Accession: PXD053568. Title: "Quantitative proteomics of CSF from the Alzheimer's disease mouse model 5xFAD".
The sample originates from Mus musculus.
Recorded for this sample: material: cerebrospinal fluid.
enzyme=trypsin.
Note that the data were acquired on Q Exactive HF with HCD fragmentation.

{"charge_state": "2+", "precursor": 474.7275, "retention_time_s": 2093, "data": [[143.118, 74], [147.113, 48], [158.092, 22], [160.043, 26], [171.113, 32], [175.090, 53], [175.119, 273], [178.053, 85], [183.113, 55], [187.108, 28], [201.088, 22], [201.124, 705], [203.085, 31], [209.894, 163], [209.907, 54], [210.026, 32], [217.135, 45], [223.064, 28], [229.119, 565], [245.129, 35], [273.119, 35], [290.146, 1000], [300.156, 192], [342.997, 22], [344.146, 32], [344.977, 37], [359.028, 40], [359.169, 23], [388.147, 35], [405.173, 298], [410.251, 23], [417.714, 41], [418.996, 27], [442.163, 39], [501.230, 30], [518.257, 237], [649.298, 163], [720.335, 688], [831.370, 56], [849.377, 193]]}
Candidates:
1) VEAMLN(deam)DR | 99%
Molecular formula: C38H65N11O15S
Mass error: +2.3 ppm
Share of listed intensity explained: 83%
Backbone bonds with an ion: 7 of 7
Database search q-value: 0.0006
Assignments: 158.09 [y1-NH3], 175.09 [internal AM-CO], 175.12 [y1], 201.09 [internal EA], 201.12 [a2], 203.09 [internal AM], 229.12 [b2], 273.12 [y2-NH3], 290.15 [y2], 300.16 [b3], 344.15 [internal LN(deam)D], 388.15 [y3-NH3], 405.17 [y3], 501.23 [y4-NH3], 518.26 [y4], 649.30 [y5], 720.34 [y6], 831.37 [y7-H2O], 849.38 [y7]